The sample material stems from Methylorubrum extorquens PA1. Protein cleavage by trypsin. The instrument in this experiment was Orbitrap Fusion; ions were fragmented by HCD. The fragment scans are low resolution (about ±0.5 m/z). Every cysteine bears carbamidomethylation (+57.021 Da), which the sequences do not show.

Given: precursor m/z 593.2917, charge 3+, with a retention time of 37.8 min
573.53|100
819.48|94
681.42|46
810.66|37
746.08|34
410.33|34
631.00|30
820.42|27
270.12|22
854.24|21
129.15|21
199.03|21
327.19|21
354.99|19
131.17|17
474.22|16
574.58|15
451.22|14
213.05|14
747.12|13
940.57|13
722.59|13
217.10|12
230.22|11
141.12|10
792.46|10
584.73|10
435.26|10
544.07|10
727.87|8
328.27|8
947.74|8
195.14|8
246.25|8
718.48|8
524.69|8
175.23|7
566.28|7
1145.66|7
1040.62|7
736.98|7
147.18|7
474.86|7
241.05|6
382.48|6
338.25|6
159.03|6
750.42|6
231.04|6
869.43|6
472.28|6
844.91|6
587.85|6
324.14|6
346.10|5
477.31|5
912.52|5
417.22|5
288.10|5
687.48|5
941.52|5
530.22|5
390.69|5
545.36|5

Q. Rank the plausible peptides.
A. ASEETDPTKPGVDIYR, probability 99%

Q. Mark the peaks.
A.
573.53 → y10(2+)
819.48 → y7
681.42 → y12(2+)
810.66 → y14(2+)
746.08 → y13(2+)
410.33 → y7(2+)
631.00 → y11(2+)
820.42 → y7 M+1
270.12 → b3-H2O
854.24 → y15(2+)
131.17 → a2
474.22 → y8(2+)
451.22 → y3
722.59 → y6
141.12 → b2-H2O
947.74 → y8
524.69 → y9(2+)
175.23 → y1
566.28 → y4
1145.66 → y10
736.98 → y13-H2O(2+)
338.25 → y2
159.03 → b2
844.91 → y15-H2O(2+)
417.22 → b4
288.10 → b3

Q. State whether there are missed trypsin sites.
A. Zero missed sites.

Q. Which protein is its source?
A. DNA-directed RNA polymerase subunit beta (rpoB, A9W8N8), residues 744 to 759.

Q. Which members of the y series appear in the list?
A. y1, y2, y3, y4, y6, y7, y8, y9, y10, y11, y12, y13, y14 and y15.